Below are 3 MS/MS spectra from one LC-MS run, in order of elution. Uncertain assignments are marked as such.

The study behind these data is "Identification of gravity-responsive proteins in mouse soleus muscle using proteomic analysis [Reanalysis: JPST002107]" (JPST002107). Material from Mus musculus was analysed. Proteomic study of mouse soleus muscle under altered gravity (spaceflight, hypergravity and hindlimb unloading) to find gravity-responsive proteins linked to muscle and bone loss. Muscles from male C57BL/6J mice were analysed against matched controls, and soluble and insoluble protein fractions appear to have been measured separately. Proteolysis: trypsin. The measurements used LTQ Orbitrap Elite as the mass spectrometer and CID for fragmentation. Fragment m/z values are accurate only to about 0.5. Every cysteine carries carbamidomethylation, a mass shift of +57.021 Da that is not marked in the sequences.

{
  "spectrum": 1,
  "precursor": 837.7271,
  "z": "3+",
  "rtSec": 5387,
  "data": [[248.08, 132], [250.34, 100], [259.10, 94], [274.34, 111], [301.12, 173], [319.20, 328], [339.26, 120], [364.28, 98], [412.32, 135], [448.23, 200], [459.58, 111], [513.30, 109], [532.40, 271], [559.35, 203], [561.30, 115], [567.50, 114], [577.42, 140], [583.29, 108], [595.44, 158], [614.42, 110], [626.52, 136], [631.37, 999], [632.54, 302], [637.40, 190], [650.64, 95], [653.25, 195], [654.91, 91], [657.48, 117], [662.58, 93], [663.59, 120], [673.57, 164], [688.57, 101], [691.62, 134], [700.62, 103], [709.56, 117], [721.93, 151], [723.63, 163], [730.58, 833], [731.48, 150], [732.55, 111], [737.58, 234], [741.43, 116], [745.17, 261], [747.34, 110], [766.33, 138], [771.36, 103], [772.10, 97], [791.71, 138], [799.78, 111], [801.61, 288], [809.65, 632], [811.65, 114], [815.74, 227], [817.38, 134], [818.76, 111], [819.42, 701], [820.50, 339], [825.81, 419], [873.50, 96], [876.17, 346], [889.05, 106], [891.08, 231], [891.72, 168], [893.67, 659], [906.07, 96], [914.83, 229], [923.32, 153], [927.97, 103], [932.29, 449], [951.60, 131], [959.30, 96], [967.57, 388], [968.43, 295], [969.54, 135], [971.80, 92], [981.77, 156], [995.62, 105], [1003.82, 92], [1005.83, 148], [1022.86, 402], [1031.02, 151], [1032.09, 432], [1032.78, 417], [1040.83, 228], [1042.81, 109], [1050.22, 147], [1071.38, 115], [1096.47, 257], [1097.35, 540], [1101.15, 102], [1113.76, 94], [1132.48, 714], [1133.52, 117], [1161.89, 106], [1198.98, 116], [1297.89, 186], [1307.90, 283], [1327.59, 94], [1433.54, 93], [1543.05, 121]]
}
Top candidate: CSAEEALAHPFFQEYVVEEVR selected as M+1
ID confidence: good
Alternative assignments: none
Peak identities: y5 631.37, y6 730.58, y19++ 1132.48, y7 893.67, b14++ 809.65, y15++ 932.29, y17++ 1032.09, y8 1022.86, y16++ 967.57, b3 319.20, y5 M+1 632.54, y4 532.40, b13++ 745.17, b15++ 891.08, b5-H2O 559.35, b4 448.23, y10 1297.89, y6 M+1 731.48, b5 577.42, b2 248.08, b9-H2O 951.60, y2 274.34, y5-NH3 614.42

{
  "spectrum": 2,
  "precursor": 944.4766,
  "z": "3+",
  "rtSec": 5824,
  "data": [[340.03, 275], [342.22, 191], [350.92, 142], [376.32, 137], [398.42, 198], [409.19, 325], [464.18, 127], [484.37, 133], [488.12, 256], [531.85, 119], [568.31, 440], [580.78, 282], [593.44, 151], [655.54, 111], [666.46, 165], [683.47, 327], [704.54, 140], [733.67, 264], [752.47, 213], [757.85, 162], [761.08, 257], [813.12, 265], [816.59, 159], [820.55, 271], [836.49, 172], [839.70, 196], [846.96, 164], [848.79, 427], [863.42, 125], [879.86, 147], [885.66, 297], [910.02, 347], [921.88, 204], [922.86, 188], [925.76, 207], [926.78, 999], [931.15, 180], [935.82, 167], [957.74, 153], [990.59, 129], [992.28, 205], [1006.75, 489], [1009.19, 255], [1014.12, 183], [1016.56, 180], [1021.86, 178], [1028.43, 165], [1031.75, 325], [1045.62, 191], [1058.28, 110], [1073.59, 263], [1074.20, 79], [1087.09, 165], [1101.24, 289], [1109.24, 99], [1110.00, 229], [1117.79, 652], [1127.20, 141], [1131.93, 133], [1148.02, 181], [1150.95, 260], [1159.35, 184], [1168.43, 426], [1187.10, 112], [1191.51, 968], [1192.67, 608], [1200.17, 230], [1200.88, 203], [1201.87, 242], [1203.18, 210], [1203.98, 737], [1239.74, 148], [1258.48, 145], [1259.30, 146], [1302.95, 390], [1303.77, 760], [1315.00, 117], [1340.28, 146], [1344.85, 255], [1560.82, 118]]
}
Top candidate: ILAQATSDLVNAIKADAEGESDLENSR selected as M+1
ID confidence: fair
Alternative assignments: ILAQATSDLVN(+0.98)AIKADAEGESDLENSR [speculative]
A deamidated peptide is hard to tell from a heavier isotope of the unmodified one.
Peak identities, taking the likeliest candidate: y12-H2O 1303.77, y9 1006.75, b17++ 848.79, y25++ 1302.95, y17++ 910.02, y7 820.55, b16++ 813.12, y6 733.67, y14++ 761.08, y23++ 1203.18, y3 376.32

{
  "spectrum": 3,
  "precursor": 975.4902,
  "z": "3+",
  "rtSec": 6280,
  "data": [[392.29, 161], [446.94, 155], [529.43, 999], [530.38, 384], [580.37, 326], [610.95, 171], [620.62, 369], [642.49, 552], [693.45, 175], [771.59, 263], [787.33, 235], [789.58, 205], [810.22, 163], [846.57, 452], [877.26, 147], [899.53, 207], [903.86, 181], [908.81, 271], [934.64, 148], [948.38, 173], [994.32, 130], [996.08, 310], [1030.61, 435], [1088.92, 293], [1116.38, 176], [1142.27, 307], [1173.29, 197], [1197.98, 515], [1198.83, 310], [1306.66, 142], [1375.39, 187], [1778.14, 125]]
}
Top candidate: LPANALLGEEN(+0.98)KGFYYLMQELPQER
ID confidence: fair
Alternative assignments: none
Peak identities: y4 529.43, y5 642.49, y8 1030.61, y4 M+1 530.38, b6 580.37, b20++ 1142.27, y6 771.59, y7 899.53, y19++ 1173.29, y18++ 1116.38, b7 693.45, b17++ 948.38, b15++ 810.22, y10 1306.66